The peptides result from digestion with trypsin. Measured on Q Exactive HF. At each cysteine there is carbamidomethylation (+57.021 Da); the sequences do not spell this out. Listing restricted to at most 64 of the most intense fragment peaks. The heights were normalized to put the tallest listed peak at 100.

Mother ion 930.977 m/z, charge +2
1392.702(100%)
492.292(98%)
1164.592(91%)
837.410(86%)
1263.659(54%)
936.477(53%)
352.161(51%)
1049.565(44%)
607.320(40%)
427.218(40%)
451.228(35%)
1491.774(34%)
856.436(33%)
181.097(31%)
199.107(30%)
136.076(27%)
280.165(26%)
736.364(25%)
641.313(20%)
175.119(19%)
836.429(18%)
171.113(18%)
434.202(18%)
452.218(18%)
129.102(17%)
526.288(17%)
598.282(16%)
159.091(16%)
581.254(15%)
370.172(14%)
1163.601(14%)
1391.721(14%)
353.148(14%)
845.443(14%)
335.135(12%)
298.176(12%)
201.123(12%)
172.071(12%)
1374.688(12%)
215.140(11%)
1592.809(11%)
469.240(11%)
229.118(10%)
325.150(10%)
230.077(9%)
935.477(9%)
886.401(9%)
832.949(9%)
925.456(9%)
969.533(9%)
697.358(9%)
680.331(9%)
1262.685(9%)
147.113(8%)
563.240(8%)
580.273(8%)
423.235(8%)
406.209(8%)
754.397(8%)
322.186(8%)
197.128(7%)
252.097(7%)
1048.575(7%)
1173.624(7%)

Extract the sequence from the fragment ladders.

Precursor m/z 930.977 at 2+ works out to 1859.939 Da neutral mass.

y ladder from the C-terminus, baseline water + proton = 19.018:
y1 175.119: +156.101 = R
y2 322.186: +147.067 = F
y4 492.292: +170.106 = possibly A + V, or G + L/I (order not shown)
y5 607.320: +115.028 = a mass that would fit D
y6 736.364: +129.044 = E
y7 837.410: +101.046 = T
y8 936.477: +99.067 = V
y9 1049.565: +113.088 = L/I
y10 1164.592: +115.027 = D
y11 1263.659: +99.067 = V
y12 1392.702: +129.043 = E
y13 1491.774: +99.072 = V
y14 1592.809: +101.035 = T
From the last y ion to the whole peptide (MH+): 268.14 = an open gap

Reading the b ions from the N-terminus, with a proton (1.007) as the start:
b2 172.071: +171.064 = possibly G + N (order not shown)
b4 370.172: +198.101 = possibly P + T (order not shown)
b5 469.240: +99.068 = V
b6 598.282: +129.042 = E
b7 697.358: +99.076 = V
b9 925.456: +228.098 = possibly D + L/I, or E + V, or M + P, or N + N (order not shown)

From b 172.071, y 1592.809 and the neutral mass: 97.07 = P

Result: <gap 171.064>PTVEVDLVTE<gap 115.028><gap 170.106>FR, incomplete where a mass is shown. L = Leu or Ile.

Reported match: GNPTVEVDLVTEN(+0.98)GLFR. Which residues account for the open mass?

171.064: GN, 171.064 by calculation
115.028: N(+0.98), 115.027 by calculation
170.106: GL, 170.106 by calculation
The peptide's calculated mass is 1859.927 Da.

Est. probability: 0.99
Peak assignments: 171.113 = int GL; 172.071 = b2; 175.119 = y1; 181.097 = int PT-18; 199.107 = int PT; 201.123 = int TV; 229.118 = int VE; 252.097 = b3-17; 280.165 = int PTV-18; 298.176 = int PTV; 322.186 = y2; 352.161 = b4-18; 353.148 = b4-17; 370.172 = b4; 427.218 = int PTVE; 451.228 = b5-18; 452.218 = b5-17; 469.240 = b5; 492.292 = y4; 526.288 = int PTVEV; 580.273 = b6-18; 581.254 = b6-17; 598.282 = b6; 607.320 = y5; 641.313 = int PTVEVD; 680.331 = b7-17; 697.358 = b7; 736.364 = y6; 836.429 = y15-18(2+); 837.410 = y7; 845.443 = y15(2+); 925.456 = b9; 936.477 = y8; 1049.565 = y9; 1164.592 = y10; 1263.659 = y11; 1374.688 = y12-18; 1392.702 = y12; 1491.774 = y13; 1592.809 = y14